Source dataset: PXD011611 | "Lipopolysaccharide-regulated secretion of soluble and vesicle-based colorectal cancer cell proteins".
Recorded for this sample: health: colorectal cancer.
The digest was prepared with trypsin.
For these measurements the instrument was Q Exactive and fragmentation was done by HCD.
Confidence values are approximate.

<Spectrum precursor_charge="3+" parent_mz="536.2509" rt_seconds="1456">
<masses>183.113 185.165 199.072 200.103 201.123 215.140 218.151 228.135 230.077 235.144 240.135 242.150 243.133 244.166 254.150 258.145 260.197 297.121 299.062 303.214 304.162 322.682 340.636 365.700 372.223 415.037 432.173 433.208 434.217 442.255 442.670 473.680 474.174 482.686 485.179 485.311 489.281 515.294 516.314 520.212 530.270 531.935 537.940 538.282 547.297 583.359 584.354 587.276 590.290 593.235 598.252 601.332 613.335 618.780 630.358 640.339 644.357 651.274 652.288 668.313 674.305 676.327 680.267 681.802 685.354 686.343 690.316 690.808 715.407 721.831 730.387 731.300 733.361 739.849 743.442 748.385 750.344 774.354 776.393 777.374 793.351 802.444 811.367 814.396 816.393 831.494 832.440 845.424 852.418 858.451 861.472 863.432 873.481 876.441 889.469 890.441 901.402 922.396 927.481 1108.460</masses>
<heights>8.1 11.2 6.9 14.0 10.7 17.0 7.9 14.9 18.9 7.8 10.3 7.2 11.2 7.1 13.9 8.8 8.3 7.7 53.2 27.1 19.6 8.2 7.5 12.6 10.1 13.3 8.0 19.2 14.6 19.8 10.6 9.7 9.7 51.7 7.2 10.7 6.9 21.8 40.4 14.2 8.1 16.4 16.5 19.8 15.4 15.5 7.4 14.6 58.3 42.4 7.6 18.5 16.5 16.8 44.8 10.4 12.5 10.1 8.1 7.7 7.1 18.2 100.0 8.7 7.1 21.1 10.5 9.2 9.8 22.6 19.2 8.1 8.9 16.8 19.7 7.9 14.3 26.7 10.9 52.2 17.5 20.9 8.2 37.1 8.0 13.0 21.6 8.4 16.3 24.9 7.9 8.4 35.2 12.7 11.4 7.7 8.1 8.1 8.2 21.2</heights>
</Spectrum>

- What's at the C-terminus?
  Arginine, symbol R.

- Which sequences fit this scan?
  GAVE(me)KGEELSC(cam)EER
Confidence: 0.90

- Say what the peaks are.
  228.135: b3, 297.121: y4^2, 304.162: y2, 340.636: y5^2, 433.208: y3, 593.235: y4, 618.780: y10^2, 680.267: y5, 681.802: y11-NH3^2, 685.354: b7, 690.316: y11^2, 739.849: y12^2, 793.351: y6, 814.396: b8, 922.396: y7, 927.481: b9, 1108.460: y9

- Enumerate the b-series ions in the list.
  b3, b7, b8 and b9.

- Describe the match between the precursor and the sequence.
  Taking 536.2508 as the calculated m/z, the error equals +0.3 ppm.